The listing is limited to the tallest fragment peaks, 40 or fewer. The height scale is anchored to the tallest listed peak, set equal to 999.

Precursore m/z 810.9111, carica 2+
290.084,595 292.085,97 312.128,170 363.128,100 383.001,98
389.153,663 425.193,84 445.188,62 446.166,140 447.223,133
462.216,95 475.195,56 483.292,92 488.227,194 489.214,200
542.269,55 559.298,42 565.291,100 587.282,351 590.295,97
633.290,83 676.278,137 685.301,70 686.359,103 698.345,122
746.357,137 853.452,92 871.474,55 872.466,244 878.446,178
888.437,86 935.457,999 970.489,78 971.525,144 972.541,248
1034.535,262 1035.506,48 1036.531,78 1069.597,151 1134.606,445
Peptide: C[+71.0371]DVVVVGGGISGM[+15.9949]AAAK - 90%
Modified residues: propionamide on C1 and oxidation on M13 | Elemental formula: C67H117N19O23S2 | Theoretical neutral mass: 1619.8011 Da | Mass error: +4.0 ppm | Explained intensity: 50% | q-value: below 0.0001 | Residues the ladder does not order: C1-D2, G8-I10, S11-K17
Peak labels:
290.084,595[b(2)] 292.085,97[none] 312.128,170[none] 363.128,100[none] 383.001,98[none]
389.153,663[b(3)] 425.193,84[none] 445.188,62[none] 446.166,140[none] 447.223,133[none]
462.216,95[none] 475.195,56[none] 483.292,92[none] 488.227,194[b(4)] 489.214,200[none]
542.269,55[none] 559.298,42[a(5)] 565.291,100[none] 587.282,351[b(5)] 590.295,97[none]
633.290,83[y(7)-H2O] 676.278,137[none] 685.301,70[none] 686.359,103[b(6)] 698.345,122[none]
746.357,137[none] 853.452,92[none] 871.474,55[y(11)-CH4SO] 872.466,244[none] 878.446,178[y(10)]
888.437,86[none] 935.457,999[y(11)] 970.489,78[b(10)] 971.525,144[none] 972.541,248[none]
1034.535,262[y(12)] 1035.506,48[none] 1036.531,78[none] 1069.597,151[none] 1134.606,445[none]

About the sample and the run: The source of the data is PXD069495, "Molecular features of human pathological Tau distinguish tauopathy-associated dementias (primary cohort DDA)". The sample under study is from Homo sapiens. Conditions of this sample: material: cerebral cortex; clinical group: Alzheimer disease; extract: sarkosyl-insoluble fraction. The digestion used trypsin. These spectra were measured on timsTOF Pro.